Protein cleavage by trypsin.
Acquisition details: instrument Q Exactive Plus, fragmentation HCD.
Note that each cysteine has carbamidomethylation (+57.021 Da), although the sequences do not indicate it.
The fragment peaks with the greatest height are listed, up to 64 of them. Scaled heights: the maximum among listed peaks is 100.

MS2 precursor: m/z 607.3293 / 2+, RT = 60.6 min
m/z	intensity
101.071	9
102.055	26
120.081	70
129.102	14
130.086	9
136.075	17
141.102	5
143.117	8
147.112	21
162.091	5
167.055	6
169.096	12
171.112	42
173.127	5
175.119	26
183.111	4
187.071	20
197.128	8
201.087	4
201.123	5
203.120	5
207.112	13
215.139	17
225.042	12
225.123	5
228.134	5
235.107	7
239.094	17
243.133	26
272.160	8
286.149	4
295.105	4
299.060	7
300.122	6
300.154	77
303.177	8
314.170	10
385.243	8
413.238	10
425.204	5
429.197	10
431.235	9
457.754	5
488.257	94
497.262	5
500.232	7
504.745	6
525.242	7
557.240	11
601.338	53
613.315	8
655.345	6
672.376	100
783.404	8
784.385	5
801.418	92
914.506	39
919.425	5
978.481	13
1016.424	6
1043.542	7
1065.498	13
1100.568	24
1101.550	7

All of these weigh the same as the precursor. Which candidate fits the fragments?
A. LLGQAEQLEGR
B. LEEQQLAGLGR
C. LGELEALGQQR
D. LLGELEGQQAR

C, peptide LGELEALGQQR. Counting the matched b and y ions gives 2 for A, 4 for B, 15 for C and 4 for D.

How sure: 99%
Peak annotations:
| m/z | ion |
|---|---|
| 672.376 | y(6) |
| 488.257 | y(4) |
| 801.418 | y(7) |
| 300.154 | b(3) |
| 601.338 | y(5) |
| 171.112 | b(2) |
| 914.506 | y(8) |
| 243.133 | int. EL |
| 175.119 | y(1) |
| 102.055 | imm. E |
| 1100.568 | y(10) |
| 187.071 | int. GE |
| 215.139 | int. EL-CO |
| 413.238 | b(4) |
| 314.170 | int. LEA |
| 429.197 | int. GELE |
| 101.071 | imm. Q |
| 431.235 | y(3) |
| 783.404 | y(7)-H2O |
| 303.177 | y(2) |
| 613.315 | b(6) |
| 385.243 | a(4) |
| 143.117 | a(2) |
| 272.160 | a(3) |
| 1043.542 | y(9) |
| 655.345 | y(6)-NH3 |
| 225.123 | int. EL-H2O |
| 784.385 | y(7)-NH3 |
| 457.754 | y(8)(2+) |
| 286.149 | y(2)-NH3 |
| 201.087 | int. EA |